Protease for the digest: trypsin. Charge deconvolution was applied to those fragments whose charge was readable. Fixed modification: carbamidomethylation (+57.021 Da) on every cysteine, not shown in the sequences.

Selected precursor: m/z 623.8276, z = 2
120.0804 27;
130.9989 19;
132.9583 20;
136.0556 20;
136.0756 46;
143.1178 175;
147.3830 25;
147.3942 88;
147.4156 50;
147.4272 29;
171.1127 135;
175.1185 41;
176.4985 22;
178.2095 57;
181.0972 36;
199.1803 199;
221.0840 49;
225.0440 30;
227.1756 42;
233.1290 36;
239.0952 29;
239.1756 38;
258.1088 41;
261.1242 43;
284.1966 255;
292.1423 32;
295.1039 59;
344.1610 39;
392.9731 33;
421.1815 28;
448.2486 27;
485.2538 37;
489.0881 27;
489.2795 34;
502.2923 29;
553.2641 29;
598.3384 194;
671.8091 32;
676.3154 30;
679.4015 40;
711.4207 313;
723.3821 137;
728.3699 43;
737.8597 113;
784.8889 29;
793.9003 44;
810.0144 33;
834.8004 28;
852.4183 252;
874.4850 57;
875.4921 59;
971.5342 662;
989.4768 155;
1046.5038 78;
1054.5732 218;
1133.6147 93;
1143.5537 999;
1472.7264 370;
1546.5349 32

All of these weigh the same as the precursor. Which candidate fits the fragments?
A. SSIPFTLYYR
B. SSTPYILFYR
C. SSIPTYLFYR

Answer: B

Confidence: almost certain
Assignments: [(175.12, "y(1)"), (485.25, "y(3)"), (598.34, "y(4)"), (711.42, "y(5)"), (874.49, "y(6)"), (971.53, "y(7)"), (1054.57, "y(8)-H2O"), (258.11, "b(3)-H2O"), (120.08, "Imm-F"), (136.08, "Imm-Y"), (875.49, "y(6) M+1")]